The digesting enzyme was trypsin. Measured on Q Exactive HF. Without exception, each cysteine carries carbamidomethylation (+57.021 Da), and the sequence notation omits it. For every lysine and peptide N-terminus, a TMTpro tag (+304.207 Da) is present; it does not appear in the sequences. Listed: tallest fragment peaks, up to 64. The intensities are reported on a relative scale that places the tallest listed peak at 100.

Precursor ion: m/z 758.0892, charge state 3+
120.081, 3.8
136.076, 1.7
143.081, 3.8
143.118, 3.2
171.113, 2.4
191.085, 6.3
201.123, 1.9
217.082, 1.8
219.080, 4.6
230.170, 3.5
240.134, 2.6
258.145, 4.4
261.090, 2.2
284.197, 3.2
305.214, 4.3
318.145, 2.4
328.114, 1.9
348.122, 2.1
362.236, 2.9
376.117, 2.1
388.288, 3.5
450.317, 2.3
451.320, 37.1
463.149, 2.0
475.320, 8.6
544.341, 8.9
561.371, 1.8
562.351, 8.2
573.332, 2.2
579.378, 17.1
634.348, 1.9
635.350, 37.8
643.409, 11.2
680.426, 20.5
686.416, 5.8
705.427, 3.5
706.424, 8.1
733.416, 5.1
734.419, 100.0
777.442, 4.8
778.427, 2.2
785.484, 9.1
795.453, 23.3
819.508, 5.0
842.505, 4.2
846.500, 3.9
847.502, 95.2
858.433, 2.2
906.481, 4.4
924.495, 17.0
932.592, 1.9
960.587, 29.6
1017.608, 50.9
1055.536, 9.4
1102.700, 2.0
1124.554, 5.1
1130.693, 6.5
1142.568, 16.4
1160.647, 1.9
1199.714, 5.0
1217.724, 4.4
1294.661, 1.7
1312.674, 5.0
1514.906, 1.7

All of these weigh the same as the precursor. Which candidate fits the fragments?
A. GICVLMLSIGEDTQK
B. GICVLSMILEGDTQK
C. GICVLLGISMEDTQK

C, namely GICVLLGISMEDTQK.

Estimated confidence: 99%
Assigned peaks:
internal LG-28 143.12
internal LG 171.11
internal SM-28 191.09
internal IS 201.12
internal DT 217.08
internal SM 219.08
internal GIS-18 240.13
internal GIS 258.15
internal ME 261.09
internal LLG 284.20
intact tag 305.21
internal SME 348.12
b1 362.24
internal MED 376.12
y1 451.32
internal SMED 463.15
b2 475.32
y2-18 561.37
y2-17 562.35
y2 579.38
b3 635.35
y3 680.43
a4 706.42
b4 734.42
y4-18 777.44
y4-17 778.43
y4 795.45
a5 819.51
b5 847.50
y5-18 906.48
y5 924.50
a6 932.59
b6 960.59
b7 1017.61
y6 1055.54
a8 1102.70
y7-18 1124.55
b8 1130.69
y7 1142.57
b9-18 1199.71
b9 1217.72
y9-18 1294.66
y9 1312.67